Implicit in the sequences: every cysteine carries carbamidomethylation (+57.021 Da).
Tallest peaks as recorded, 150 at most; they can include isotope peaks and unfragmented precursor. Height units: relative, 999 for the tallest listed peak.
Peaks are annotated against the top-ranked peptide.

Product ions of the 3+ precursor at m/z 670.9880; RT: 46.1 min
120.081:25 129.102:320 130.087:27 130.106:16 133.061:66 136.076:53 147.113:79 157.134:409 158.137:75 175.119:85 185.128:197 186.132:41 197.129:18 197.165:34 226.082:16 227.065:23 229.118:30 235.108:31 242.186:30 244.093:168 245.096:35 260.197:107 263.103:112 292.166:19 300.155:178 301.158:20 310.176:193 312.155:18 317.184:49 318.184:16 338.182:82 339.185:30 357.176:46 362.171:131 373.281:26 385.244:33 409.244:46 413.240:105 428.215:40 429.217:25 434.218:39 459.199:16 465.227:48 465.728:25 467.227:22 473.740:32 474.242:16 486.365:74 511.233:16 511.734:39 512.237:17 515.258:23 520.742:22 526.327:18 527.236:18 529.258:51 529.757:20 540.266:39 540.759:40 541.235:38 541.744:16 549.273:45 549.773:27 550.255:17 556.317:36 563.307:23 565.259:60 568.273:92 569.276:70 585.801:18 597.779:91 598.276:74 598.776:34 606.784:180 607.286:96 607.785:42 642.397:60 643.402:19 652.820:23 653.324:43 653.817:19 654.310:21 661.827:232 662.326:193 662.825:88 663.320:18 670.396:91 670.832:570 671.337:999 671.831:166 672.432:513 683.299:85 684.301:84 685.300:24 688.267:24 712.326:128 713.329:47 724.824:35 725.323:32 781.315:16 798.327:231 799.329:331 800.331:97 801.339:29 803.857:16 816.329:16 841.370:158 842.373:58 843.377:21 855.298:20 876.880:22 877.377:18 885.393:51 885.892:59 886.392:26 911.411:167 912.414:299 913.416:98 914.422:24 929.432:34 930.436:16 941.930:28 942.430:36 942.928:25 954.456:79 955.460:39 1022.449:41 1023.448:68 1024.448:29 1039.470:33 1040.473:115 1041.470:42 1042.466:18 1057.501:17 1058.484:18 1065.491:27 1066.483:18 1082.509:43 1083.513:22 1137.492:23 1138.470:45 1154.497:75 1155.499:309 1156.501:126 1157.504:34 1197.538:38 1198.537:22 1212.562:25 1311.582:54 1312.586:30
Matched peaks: 175.119 [y1 +R], 434.218 [y3 +CV], 565.259 [y4 +M], 712.326 [y5 +F], 841.370 [y6 +E], 954.456 [y7 +L], 1082.509 [y8 +Q], 1197.538 [y9 +D], 1311.582 [y10 +N], 724.824 [y11++ +H], 803.857 [y13++ +SA], 885.393 [y14++ +Y], 941.930 [y15++ +L], 242.186 [b2 +KL], 465.227 [b8++], 1057.501 [b9 +Q], 529.258 [b9++], 585.801 [b10++ +L], 1065.491 [y8-NH3], 876.880 [y14-NH3++], 912.414 [b8-NH3], 1040.473 [b9-NH3], 520.742 [b9-NH3++], 357.176 [int DQL], 459.199 [int YSAH], 120.081 [immonium F], 136.076 [immonium Y], 465.728 [b8++ iso1], 529.757 [b9++ iso1], 713.329 [y5 iso1], 725.323 [y11++ iso1], 842.373 [y6 iso1], 843.377 [y6 iso2], 877.377 [y14-NH3++ iso1], 885.892 [y14++ iso1], 886.392 [y14++ iso2], 913.416 [b8-NH3 iso1], 914.422 [b8-NH3 iso2], 942.430 [y15++ iso1], 942.928 [y15++ iso2], 955.460 [y7 iso1], 1041.470 [b9-NH3 iso1], 1042.466 [b9-NH3 iso2], 1083.513 [y8 iso1], 1198.537 [y9 iso1], 1312.586 [y10 iso1]
Proposed peptides:
- KLYSAHNDQLEFMCVR: 99%
Modified residues: only the fixed ones
Monoisotopic mass: 2009.9452 Da
Mass error: -1.5 ppm
Matched intensity: 20%
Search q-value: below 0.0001
Taxon: Dicentrarchus labrax
Probable co-eluting peptide: ALDQLDDTEYR [z=2] - 185.128 [b2], 300.155 [b3], 338.182 [y2], 428.215 [b4], 467.227 [y3], 568.273 [y4], 683.299 [y5], 798.327 [y6], 911.411 [y7], 1039.470 [y8], 1154.497 [y9]

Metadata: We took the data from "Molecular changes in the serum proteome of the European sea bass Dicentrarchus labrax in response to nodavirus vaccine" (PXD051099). The sample comes from Dicentrarchus labrax. The sample: material: blood serum. Protein digestion was performed with trypsin. Run on Orbitrap Exploris 480.